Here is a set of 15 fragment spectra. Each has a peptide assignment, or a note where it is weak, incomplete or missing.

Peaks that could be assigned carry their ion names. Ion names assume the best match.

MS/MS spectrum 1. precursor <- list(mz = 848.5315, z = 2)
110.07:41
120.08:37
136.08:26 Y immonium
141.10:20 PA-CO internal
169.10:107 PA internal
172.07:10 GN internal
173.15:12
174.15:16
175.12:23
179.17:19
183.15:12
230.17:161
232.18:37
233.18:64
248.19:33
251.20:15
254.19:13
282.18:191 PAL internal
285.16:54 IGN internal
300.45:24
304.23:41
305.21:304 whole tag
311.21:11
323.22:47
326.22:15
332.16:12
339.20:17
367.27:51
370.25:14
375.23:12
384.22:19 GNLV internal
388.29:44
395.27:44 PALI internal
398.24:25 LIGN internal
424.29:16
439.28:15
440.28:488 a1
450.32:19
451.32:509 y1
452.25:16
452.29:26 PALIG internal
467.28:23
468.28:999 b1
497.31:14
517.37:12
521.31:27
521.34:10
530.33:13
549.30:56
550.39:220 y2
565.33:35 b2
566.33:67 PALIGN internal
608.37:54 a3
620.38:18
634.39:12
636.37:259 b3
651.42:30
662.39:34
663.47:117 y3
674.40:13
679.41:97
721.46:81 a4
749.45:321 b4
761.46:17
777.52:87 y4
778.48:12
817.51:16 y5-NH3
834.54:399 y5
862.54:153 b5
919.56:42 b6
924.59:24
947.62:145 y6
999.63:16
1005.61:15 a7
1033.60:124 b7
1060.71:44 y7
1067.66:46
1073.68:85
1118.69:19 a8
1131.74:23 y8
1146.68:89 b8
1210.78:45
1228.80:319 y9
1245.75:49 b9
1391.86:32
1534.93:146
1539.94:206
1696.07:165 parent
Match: [TMTpro]-YPALIGNLVK[TMTpro] (0.90)

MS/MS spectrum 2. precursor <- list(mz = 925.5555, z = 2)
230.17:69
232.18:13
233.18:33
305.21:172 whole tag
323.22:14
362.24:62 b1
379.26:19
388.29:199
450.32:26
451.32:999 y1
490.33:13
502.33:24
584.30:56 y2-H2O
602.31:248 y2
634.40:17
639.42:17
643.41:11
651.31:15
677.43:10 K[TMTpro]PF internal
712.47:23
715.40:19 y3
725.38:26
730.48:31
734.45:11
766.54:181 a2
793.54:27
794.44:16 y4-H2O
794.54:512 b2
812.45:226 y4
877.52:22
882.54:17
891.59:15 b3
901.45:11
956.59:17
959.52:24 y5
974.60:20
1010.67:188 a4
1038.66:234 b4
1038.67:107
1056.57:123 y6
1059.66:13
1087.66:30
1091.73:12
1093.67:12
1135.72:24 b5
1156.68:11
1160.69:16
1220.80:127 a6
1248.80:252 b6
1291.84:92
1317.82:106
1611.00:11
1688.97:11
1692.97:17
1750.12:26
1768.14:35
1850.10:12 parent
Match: [TMTpro]-GK[TMTpro]PFPIC[Trioxidation]K[TMTpro] (0.90)

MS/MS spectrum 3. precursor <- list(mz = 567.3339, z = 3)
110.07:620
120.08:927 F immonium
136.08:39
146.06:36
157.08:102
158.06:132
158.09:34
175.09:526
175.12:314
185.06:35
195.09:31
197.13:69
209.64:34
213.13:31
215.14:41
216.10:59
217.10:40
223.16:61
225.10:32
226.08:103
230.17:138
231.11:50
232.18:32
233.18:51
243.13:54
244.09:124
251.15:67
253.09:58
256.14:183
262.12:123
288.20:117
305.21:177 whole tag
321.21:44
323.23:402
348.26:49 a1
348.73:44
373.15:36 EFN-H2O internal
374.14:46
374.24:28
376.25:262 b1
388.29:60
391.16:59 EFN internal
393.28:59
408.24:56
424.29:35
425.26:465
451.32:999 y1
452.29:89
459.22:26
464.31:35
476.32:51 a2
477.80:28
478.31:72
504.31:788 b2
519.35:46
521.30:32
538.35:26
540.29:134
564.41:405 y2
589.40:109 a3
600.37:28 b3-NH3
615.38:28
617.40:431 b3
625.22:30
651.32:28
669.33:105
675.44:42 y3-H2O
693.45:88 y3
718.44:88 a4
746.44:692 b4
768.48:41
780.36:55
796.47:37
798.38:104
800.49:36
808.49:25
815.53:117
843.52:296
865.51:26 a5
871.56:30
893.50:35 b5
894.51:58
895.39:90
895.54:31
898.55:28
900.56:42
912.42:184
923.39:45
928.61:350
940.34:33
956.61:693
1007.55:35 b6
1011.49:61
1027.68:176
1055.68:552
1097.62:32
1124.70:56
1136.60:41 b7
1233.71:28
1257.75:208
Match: [TMTpro]-AQLEFNQ[Deamidated]IK[TMTpro] (0.98)

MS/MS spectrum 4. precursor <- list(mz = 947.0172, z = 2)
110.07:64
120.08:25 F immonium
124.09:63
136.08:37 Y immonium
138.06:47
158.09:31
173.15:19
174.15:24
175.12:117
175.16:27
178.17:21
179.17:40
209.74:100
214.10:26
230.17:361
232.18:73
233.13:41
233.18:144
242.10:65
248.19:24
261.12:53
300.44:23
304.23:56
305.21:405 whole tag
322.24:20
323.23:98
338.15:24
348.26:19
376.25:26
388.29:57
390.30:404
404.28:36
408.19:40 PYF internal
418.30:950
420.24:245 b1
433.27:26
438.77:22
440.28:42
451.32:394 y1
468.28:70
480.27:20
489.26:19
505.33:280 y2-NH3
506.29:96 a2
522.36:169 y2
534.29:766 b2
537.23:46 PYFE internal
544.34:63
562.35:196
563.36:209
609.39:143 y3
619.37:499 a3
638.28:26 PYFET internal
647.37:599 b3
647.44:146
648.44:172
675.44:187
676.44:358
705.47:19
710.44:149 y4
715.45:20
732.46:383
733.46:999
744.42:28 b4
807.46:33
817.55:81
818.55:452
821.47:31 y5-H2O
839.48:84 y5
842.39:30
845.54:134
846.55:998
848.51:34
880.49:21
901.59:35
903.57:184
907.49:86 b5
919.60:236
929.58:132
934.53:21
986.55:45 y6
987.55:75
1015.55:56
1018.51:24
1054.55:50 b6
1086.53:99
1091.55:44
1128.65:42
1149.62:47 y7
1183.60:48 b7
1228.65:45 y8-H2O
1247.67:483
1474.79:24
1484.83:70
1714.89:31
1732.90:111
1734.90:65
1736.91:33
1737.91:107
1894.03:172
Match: [TMTpro]-N[Deamidated]NIPYFETSAK[TMTpro] (0.95); [TMTpro]-NN[Deamidated]IPYFETSAK[TMTpro] (0.05)
Same sequence; the site is what is uncertain.

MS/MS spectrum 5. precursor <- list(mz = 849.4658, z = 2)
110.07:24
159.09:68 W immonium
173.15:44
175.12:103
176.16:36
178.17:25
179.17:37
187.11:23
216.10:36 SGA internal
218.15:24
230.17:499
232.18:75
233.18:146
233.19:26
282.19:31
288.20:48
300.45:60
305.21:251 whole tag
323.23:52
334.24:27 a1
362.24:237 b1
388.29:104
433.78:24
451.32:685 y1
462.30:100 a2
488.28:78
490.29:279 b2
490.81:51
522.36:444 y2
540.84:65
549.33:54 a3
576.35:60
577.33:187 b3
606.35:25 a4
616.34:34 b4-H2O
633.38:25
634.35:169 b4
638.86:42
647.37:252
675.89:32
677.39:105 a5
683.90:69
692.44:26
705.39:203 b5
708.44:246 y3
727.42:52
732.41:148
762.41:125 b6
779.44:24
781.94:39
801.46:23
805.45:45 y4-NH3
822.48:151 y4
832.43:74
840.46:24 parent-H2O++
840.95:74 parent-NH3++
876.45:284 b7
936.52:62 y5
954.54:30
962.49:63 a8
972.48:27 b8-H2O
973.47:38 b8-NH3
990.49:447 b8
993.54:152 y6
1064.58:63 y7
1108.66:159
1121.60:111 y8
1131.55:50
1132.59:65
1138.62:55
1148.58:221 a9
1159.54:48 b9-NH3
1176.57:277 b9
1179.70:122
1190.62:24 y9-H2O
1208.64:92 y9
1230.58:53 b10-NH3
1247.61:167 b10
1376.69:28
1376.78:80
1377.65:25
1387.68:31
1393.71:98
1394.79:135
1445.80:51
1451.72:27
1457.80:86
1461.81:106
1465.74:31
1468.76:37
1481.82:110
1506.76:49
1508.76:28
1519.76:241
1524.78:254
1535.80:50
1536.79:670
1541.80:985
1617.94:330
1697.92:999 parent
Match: [TMTpro]-GQSGAGNNWAK[TMTpro] (0.99)

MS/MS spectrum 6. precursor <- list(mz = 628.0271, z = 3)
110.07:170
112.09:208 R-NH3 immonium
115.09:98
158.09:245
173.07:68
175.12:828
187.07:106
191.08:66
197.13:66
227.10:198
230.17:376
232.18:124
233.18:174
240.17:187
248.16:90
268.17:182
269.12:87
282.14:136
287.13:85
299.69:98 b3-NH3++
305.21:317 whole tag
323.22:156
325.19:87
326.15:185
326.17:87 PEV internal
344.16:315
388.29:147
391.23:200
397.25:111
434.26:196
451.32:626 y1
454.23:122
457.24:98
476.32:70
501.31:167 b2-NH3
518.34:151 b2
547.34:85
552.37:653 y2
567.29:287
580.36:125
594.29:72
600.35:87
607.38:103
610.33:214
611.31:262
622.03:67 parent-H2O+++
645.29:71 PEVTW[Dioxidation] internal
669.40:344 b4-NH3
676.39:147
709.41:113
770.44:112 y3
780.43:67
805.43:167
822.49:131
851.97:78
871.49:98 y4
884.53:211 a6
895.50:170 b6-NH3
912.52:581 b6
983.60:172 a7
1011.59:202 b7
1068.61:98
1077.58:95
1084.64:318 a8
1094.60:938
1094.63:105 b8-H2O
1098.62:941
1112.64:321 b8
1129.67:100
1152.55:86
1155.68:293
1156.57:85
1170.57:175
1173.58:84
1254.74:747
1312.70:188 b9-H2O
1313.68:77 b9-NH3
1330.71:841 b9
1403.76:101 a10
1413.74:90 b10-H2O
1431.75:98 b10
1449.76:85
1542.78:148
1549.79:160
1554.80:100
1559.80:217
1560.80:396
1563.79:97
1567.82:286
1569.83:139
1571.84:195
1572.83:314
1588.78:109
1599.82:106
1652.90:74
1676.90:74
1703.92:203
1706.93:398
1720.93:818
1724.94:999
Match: [TMTpro]-GRPAPEVTW[Dioxidation]TK[TMTpro] (0.90)

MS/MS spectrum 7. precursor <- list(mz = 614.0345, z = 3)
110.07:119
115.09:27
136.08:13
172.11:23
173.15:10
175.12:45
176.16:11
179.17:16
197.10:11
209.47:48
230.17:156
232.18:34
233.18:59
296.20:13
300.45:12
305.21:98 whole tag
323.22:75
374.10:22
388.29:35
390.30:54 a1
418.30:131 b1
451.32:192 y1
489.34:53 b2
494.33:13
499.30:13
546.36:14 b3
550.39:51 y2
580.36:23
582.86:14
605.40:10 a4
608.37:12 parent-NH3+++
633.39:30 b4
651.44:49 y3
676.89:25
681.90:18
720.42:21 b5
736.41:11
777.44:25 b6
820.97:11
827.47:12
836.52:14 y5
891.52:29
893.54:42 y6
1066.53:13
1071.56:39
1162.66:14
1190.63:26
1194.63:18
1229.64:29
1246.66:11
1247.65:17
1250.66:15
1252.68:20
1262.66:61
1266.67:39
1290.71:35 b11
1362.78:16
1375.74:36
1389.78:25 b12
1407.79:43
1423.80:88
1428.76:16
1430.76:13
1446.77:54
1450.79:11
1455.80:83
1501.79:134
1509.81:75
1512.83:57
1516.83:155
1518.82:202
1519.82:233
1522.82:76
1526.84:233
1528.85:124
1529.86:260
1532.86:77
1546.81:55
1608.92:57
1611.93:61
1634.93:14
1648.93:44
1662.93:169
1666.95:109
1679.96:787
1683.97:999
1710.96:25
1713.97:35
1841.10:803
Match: [TMTpro]-LAGSSGR[Methyl]GGQTVK[TMTpro] (0.40); something else (0.60)

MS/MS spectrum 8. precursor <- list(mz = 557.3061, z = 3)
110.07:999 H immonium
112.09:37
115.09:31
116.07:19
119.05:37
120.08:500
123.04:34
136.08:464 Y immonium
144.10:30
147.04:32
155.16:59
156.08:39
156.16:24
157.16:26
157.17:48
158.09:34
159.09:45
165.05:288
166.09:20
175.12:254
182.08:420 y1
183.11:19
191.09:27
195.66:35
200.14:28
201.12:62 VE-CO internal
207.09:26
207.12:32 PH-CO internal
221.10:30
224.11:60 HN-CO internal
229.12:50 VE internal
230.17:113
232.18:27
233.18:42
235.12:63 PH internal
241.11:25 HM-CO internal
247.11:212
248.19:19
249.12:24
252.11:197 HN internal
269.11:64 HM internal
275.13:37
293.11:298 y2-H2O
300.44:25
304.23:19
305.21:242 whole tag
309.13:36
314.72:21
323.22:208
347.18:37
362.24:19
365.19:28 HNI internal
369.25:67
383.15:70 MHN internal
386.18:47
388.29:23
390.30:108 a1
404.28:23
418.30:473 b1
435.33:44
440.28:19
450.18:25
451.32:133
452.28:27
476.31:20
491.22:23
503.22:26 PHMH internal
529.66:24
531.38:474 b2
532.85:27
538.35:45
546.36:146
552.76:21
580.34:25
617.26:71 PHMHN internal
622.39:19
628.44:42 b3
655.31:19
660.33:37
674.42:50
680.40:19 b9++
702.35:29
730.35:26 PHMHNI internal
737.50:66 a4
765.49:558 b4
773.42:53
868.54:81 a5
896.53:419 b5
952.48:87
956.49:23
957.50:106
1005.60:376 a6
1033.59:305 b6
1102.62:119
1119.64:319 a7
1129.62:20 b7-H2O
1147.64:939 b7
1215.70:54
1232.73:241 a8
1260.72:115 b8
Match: [TMTpro]-LLPHMHNIVEY (0.99)

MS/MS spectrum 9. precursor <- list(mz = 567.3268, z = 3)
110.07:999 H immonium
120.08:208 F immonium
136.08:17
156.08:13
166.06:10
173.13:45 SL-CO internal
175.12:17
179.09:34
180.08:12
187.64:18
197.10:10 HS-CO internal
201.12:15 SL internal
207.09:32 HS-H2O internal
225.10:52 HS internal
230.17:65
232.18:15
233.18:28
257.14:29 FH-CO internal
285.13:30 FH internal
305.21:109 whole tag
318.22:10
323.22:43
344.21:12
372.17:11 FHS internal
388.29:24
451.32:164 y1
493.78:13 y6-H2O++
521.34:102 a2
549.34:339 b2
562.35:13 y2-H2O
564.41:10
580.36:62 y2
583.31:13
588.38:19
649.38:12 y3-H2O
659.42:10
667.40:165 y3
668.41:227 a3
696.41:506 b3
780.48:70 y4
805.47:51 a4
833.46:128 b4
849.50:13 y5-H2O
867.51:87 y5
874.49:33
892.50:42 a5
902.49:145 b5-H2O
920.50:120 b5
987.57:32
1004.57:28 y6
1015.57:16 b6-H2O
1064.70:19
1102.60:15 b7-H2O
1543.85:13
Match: [TMTpro]-PFFHSLSEK[TMTpro] (0.99)

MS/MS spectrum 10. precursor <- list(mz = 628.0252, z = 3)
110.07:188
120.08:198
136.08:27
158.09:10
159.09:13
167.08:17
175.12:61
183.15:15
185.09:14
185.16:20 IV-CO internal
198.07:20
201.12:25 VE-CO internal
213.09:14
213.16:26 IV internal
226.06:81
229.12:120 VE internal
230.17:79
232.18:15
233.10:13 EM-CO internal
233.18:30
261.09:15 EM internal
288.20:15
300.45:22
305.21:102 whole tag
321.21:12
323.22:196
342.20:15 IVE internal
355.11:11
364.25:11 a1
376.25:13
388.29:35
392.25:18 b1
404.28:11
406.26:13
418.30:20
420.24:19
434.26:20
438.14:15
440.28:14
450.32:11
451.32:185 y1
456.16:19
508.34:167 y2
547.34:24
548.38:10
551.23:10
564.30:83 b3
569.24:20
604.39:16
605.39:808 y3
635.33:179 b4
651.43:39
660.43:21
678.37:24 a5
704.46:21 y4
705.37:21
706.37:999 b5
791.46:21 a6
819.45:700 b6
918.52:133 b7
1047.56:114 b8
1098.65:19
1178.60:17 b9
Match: [TMTpro]-SGDAAIVEMVPGK[TMTpro] (0.99)

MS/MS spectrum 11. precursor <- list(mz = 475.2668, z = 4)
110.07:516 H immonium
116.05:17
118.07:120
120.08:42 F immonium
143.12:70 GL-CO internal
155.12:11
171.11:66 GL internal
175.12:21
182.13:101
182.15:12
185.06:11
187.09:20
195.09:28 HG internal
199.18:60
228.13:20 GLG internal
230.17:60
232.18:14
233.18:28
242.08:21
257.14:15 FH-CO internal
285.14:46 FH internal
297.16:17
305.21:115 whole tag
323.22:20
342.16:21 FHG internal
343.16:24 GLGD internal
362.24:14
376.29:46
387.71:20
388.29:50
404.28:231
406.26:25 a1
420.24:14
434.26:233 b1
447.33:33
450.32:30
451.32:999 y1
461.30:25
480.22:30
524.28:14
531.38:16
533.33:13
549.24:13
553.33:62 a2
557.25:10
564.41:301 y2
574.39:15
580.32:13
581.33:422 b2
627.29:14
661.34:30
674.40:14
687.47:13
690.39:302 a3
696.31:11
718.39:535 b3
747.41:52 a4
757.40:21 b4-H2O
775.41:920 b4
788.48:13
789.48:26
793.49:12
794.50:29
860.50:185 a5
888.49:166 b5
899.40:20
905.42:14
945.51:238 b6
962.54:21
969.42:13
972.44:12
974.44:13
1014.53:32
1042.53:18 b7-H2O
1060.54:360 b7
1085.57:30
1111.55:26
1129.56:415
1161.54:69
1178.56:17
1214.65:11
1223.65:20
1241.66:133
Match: [TMTpro]-EFHGLGDC[Carbamidomethyl]IIK[TMTpro] with an M+1 precursor (0.99)

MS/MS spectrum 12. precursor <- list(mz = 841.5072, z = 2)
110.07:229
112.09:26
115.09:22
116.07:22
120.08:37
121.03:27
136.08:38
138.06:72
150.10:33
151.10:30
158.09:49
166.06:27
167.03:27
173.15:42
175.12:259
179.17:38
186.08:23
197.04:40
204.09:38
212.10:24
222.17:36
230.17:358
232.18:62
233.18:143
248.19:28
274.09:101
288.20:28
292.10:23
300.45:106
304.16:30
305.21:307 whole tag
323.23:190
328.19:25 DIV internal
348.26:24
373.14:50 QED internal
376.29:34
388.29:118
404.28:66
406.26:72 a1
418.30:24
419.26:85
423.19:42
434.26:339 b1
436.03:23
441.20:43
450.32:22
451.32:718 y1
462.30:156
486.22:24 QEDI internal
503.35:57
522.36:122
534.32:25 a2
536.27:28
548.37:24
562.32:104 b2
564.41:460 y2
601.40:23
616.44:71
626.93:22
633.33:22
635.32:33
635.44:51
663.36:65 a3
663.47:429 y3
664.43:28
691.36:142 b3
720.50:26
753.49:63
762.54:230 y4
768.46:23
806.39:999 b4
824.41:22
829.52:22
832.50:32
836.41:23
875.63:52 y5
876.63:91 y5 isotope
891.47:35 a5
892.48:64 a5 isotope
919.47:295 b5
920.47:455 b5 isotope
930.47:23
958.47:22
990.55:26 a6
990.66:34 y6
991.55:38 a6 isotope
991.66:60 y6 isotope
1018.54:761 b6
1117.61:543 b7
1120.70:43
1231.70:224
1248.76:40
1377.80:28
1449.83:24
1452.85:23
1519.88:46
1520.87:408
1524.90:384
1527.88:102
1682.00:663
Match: [TMTpro]-EQEDIVVLK[TMTpro] with an M+1 precursor (0.99)

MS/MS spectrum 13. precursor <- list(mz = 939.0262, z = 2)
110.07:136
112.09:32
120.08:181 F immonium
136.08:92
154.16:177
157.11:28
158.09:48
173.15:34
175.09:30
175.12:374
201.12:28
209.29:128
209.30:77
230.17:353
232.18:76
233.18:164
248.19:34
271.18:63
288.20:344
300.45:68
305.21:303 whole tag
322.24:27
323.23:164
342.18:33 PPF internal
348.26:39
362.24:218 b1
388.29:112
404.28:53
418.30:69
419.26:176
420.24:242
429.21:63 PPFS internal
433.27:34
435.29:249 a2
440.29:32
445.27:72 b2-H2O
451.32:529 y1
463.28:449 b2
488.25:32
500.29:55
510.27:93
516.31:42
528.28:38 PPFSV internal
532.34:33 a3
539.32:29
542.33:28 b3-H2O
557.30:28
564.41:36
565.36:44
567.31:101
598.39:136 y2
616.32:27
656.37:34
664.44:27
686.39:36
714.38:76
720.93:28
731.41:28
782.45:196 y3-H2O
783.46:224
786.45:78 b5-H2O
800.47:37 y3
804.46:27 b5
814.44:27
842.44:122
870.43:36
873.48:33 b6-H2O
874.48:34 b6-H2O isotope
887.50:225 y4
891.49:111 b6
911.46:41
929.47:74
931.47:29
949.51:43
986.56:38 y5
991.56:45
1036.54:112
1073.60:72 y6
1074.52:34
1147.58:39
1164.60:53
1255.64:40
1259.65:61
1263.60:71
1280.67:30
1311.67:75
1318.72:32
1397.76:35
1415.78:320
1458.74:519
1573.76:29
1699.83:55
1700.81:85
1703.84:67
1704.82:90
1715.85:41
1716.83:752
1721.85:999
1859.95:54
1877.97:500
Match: [TMTpro]-GTPPFSVSW[Oxidation]FK[TMTpro] (0.90)

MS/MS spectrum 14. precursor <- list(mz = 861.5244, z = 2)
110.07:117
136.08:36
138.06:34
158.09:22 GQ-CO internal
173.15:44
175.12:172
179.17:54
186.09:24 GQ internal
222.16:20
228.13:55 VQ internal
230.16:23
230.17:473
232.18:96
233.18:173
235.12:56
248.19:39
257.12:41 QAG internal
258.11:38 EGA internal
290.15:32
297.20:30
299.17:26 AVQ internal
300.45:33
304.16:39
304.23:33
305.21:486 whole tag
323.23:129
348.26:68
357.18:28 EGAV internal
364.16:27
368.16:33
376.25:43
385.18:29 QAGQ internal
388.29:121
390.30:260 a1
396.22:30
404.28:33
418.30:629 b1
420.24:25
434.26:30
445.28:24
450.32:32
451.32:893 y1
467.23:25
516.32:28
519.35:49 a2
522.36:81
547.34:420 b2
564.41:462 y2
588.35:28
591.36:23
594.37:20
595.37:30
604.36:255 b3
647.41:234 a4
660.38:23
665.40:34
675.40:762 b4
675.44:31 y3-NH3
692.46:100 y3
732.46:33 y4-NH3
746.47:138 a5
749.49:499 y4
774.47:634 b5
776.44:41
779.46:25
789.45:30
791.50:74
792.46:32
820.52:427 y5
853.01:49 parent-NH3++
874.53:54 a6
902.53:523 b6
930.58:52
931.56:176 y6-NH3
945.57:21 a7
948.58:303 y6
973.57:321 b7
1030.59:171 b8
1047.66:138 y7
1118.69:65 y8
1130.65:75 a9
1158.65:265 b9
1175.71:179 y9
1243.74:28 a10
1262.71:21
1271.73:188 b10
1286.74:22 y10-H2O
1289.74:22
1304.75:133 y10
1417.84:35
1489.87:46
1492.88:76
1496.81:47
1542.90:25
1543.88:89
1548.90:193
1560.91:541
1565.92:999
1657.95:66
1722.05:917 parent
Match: [TMTpro]-LEGAVQAGQLK[TMTpro] (0.99)

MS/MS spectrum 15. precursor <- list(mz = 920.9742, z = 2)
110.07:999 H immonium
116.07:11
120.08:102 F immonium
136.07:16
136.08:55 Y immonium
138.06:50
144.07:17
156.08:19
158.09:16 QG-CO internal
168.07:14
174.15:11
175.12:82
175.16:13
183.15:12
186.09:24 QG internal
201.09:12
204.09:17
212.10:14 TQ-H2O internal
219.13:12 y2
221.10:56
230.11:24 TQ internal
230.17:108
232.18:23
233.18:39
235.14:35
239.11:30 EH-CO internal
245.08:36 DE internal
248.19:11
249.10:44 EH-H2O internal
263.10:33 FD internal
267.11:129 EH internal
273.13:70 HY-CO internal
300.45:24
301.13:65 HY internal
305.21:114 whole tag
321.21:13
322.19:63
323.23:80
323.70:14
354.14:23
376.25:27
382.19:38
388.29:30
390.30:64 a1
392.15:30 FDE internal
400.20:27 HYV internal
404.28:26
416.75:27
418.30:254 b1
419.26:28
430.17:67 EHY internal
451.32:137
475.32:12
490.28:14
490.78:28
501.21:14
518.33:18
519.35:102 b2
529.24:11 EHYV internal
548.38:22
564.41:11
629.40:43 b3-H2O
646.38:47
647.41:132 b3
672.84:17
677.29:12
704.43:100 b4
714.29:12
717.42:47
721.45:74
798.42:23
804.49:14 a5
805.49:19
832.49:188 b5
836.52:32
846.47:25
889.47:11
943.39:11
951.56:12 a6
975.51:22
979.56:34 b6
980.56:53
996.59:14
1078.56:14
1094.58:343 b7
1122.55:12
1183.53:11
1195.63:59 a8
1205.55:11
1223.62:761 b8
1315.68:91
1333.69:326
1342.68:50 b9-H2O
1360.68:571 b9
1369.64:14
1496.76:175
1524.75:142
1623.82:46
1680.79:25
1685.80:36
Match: [TMTpro]-ITQGQFDEHYVLS (0.99)

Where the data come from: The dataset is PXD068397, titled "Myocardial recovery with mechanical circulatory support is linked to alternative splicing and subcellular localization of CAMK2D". Material from Homo sapiens was analysed. Protease: trypsin. Note that the instrument was Q Exactive HF-X. These are deconvoluted peaks, so an ion of higher charge, the precursor included, can appear at its 1+ m/z.